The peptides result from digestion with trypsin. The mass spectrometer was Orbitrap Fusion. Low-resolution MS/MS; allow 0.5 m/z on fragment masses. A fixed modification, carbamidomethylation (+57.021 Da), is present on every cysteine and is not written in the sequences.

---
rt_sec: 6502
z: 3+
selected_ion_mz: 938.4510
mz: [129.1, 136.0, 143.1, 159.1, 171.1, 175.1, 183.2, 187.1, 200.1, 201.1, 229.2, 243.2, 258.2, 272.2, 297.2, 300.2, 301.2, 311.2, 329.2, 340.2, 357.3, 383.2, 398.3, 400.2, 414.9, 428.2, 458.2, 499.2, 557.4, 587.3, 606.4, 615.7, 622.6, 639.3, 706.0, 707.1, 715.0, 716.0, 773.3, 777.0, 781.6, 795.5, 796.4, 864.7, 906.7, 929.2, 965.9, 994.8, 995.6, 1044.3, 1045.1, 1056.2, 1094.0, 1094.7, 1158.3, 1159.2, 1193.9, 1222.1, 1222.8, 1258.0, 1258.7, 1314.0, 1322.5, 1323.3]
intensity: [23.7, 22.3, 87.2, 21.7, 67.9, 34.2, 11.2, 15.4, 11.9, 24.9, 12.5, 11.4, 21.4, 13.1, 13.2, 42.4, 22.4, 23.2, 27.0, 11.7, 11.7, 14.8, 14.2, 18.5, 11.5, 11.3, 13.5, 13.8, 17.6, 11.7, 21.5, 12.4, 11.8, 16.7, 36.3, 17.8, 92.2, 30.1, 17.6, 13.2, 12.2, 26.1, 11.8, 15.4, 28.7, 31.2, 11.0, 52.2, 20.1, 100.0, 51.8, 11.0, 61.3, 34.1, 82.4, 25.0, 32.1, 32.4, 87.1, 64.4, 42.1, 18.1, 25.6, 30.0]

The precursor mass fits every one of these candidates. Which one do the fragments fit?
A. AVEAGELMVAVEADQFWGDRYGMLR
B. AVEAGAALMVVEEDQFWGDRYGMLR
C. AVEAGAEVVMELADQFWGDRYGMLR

C = AVEAGAEVVMELADQFWGDRYGMLR.

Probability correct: 99%
Peak labels:
y1 +R 175.1
y5 639.3
y6 +R 795.5
y6^2 398.3
y11^2 715.0
y14^2 +LAD 864.7
y15^2 +E 929.2
y16^2 +M 994.8
y17^2 +V 1044.3
y18^2 +V 1094.0
y19^2 +E 1158.3
y20^2 +A 1193.9
y21^2 +G 1222.1
y22^2 +A 1258.0
y23^2 +E 1322.5
b2 +AV 171.1
b3 +E 300.2
b5 +AG 428.2
b6 +A 499.2
y4-H2O 458.2
a2 143.1
a3 272.2
a5 400.2
imm. Y 136.0
imm. W 159.1
y6 isotope 796.4